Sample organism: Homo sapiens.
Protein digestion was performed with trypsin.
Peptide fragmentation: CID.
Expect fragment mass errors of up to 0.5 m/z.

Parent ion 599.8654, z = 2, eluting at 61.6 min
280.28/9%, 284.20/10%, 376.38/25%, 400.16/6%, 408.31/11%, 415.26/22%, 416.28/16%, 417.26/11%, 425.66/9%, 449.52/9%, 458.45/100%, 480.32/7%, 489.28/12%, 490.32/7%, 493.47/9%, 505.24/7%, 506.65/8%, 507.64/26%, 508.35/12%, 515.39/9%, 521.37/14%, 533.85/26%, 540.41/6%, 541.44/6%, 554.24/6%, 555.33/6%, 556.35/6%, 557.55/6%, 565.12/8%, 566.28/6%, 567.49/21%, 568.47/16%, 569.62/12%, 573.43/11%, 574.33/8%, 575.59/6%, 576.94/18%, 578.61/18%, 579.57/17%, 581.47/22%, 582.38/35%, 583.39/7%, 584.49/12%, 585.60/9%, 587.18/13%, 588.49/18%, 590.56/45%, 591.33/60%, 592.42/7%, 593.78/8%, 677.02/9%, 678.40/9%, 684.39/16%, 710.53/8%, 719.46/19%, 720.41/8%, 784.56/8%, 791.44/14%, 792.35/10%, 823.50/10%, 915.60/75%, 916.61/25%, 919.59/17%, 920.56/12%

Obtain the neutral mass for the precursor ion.
The calculation (m/z − 1.00728) × 2 returns 1197.716 Da.

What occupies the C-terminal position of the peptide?
Lysine, i.e. K.

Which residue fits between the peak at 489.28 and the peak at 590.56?
The step is 101.28; threonine (T) has residue mass 101.05 and matches it.

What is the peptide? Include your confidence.
* SPVPVETLK[TMT6plex] | 99%

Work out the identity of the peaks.
284.20 (b3+) | 376.38 (y1+) | 458.45 (y6++) | 480.32 (b5+) | 489.28 (y2+) | 556.35 (y8++) | 573.43 (y3-NH3+) | 590.56 (y3+) | 710.53 (b7+) | 719.46 (y4+) | 720.41 (y4+ isotope) | 823.50 (b8+) | 915.60 (y6+) | 916.61 (y6+ isotope)

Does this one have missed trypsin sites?
Missed sites: 0.

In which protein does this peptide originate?
Leucine-rich repeat flightless-interacting protein 1 (LRRFIP1, Q32MZ4), residues 581 to 589.